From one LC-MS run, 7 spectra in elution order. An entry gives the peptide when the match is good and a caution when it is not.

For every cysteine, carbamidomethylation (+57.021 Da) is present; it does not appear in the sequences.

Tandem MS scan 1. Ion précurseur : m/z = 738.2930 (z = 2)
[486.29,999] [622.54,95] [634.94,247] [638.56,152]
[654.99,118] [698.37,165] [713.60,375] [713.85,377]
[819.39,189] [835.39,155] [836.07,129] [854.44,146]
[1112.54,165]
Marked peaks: 486.29: y4; 698.37: y6; 854.44: y8-H3PO4
Proposed sequence: SCFESS(ph)PDPELK, probability 60%; or SCFES(ph)SPDPELK, probability 25%; or something else, probability 15%

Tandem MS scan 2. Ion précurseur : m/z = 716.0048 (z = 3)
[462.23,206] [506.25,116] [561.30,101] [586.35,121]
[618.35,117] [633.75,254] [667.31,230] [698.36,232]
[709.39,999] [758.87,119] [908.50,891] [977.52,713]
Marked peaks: 462.23: y4; 561.30: y5; 698.36: y6; 709.39: y13-H3PO4^2+; 908.50: y8; 977.52: y9-H3PO4
Proposed sequence: SEWLDPSQKS(ph)PLHVGETR, probability 85%; or something else, probability 15%
Mods: phosphorylation on S10 | Precursor error: +1.6 ppm | Explained intensity: 77%

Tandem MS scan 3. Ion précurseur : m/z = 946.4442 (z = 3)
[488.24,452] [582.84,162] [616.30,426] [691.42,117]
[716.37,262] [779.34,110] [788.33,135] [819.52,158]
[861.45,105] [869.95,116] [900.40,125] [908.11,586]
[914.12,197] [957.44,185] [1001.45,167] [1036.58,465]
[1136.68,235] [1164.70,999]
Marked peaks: 488.24: y4; 582.84: b11^2+; 716.37: y6; 788.33: y14-H3PO4^2+; 819.52: b8; 861.45: b16-NH3^2+; 869.95: b16^2+; 900.40: y8-H3PO4; 1001.45: y9-H3PO4; 1164.70: b11
Proposed sequence: KLGPGRPLPTFPTSECTS(ph)DVEPDTR, probability 75%; or KLGPGRPLPTFPTSECT(ph)SDVEPDTR, probability 15%; or something else, probability 10%

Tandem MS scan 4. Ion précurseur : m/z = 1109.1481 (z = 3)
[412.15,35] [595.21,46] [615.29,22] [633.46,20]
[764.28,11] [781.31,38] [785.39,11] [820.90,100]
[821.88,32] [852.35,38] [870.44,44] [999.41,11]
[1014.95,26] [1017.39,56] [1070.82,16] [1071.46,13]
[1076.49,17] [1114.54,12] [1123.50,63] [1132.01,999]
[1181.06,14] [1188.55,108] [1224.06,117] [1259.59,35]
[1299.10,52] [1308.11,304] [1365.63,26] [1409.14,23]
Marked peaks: 412.15: b4-H3PO4; 615.29: y9^2+; 781.31: b8-H3PO4; 821.88: y13^2+; 852.35: b9-H3PO4; 1014.95: y17^2+; 1076.49: p-H3PO4^3+; 1114.54: y8; 1123.50: y19-NH3^2+; 1132.01: y19^2+; 1188.55: y20^2+; 1224.06: y21^2+; 1259.59: y22^2+; 1308.11: y23^2+
Proposed sequence: (ac)-S(ph)QGDSNPAAIPHAAEDIQGDDRWMSQHNR, probability 55%; or (ac)-SQGDS(ph)NPAAIPHAAEDIQGDDRWMSQHNR, probability 30%

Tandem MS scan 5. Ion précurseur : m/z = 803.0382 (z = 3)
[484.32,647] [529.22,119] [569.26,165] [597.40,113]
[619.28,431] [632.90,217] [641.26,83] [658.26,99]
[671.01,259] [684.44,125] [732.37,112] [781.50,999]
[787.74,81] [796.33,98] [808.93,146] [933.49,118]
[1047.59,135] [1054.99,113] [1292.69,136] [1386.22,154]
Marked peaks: 484.32: y4; 529.22: b6-H2O; 569.26: int(PVEQD); 597.40: y5; 658.26: b7-H2O; 684.44: y6; 781.50: y7
Proposed sequence: SGTAETEPVEQDS(ph)SQPSLPLVR, probability 20%; or SGTAETEPVEQDSS(ph)QPSLPLVR, probability 20%; or S(ph)GTAETEPVEQDSSQPSLPLVR, probability 10%; or SGTAET(ph)EPVEQDSSQPSLPLVR, probability 5%; or something else, probability 45%

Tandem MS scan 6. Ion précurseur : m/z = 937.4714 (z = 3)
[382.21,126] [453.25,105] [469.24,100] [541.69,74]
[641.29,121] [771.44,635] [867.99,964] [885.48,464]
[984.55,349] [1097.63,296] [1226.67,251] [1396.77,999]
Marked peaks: 771.44: y7; 867.99: y16^2+; 885.48: y8; 984.55: y9; 1097.63: y10; 1226.67: y11; 1396.77: y13
Proposed sequence: SSGTASSVAFT(ph)PLQGLEIVNPQAAEKK, probability 20%; or SSGTASS(ph)VAFTPLQGLEIVNPQAAEKK, probability 15%; or SSGTAS(ph)SVAFTPLQGLEIVNPQAAEKK, probability 15%; or SS(ph)GTASSVAFTPLQGLEIVNPQAAEKK, probability 15%; or something else, probability 35%

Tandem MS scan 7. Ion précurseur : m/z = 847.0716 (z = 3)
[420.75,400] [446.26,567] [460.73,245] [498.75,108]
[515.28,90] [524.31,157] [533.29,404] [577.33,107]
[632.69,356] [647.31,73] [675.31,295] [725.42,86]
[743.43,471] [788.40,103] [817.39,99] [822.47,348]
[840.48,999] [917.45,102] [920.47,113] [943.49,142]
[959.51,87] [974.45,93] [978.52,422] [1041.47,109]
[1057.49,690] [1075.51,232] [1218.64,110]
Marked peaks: 420.75: y8^2+; 446.26: y4; 515.28: y5-H2O; 533.29: y5; 577.33: b6-H3PO4; 675.31: b6; 725.42: y7-H2O; 743.43: y7; 788.40: b7; 822.47: y8-H2O; 840.48: y8; 917.45: b8; 974.45: b9; 1057.49: b10-H2O; 1075.51: b10
Proposed sequence: TPS(ph)PLVLEGTIEQSS(ph)PPLSPTTK, probability 40%; or T(ph)PSPLVLEGTIEQSS(ph)PPLSPTTK, probability 25%; or TPS(ph)PLVLEGTIEQS(ph)SPPLSPTTK, probability 15%; or T(ph)PSPLVLEGTIEQS(ph)SPPLSPTTK, probability 10%

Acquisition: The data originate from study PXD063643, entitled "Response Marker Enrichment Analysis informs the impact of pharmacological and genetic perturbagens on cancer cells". Taxonomy: Homo sapiens. This study builds and validates an enrichment method, Response Marker Enrichment Analysis, for inferring the effects of drugs on cancer cells from proteomics data. In this phosphoproteomics set, three acute myeloid leukaemia cell lines (P31/FUJ, MV4-11, HL-60) were treated with cytarabine for 2, 6 or 24 hours or left as controls, in triplicate, to build compound activity marker signatures. Sample details: strain: HL-60; material: acute myeloid leukaemia cell line cells; health: acute myeloid leukaemia; treatment: cytarabine; dose: 2 µM; time: 6 h; extract: phosphopeptide enrichment (TiO2). Digest: trypsin. The mass spectrometer was Q Exactive.